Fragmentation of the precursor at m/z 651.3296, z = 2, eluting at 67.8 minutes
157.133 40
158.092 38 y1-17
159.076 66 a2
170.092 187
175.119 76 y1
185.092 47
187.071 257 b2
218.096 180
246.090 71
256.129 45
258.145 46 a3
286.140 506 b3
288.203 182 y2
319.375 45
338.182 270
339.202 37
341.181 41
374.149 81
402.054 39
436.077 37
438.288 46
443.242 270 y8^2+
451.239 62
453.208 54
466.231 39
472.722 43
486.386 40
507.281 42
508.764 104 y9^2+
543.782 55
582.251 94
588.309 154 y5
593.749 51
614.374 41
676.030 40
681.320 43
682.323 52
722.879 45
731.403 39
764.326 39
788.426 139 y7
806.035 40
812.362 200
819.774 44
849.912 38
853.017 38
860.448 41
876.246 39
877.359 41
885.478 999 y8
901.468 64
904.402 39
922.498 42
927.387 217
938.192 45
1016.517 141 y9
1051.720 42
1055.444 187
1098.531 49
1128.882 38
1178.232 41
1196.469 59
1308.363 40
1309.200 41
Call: GEVMPTVGQDLR [very strong]
Modified residues: none
Formula: C54H92N16O19S
Theoretical neutral mass: 1300.6445 Da
Share of listed intensity explained: 47%
Backbone bonds with an ion: 7 of 11
Protein's organism: Chlamydomonas reinhardtii

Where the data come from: This sample is of Chlamydomonas reinhardtii origin. Experimental condition: material: soluble secretome of mating gametes; extract: SDS-PAGE gel slice, tryptic digest. Proteins were subjected to digestion with trypsin. MS instrument: Orbitrap Fusion.